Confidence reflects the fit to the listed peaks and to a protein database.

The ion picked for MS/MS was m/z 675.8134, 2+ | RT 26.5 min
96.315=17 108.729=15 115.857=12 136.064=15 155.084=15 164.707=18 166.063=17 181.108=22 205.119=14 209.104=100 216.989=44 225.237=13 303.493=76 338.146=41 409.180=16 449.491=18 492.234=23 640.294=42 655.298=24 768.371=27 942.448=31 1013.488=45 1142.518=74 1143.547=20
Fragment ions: y4+ at 492.234, y5+ at 655.298, y6+ at 768.371, y8+ at 942.448, y9+ at 1013.488, y10+ at 1142.518, y11++ at 640.294, b2+ at 209.104, b3+ at 338.146, b4+ at 409.180, a2+ at 181.108
Assignment: AHEASSLYSEEK, very high
Modifications: none
Formula: C57H87N15O23
Monoisotopic mass: 1349.6099 Da
Precursor error: +1.7 ppm
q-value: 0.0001
Protein: SD03094p (mop, Q960G3)
Protein's organism: Drosophila melanogaster
Measured neutral mass: 1349.612 Da
Order taken from the database: S9-K12

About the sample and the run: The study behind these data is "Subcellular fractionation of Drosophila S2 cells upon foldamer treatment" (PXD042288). The sample derives from Drosophila melanogaster. The proteins were cleaved with trypsin. The measurements used Q Exactive HF as the mass spectrometer and HCD for fragmentation.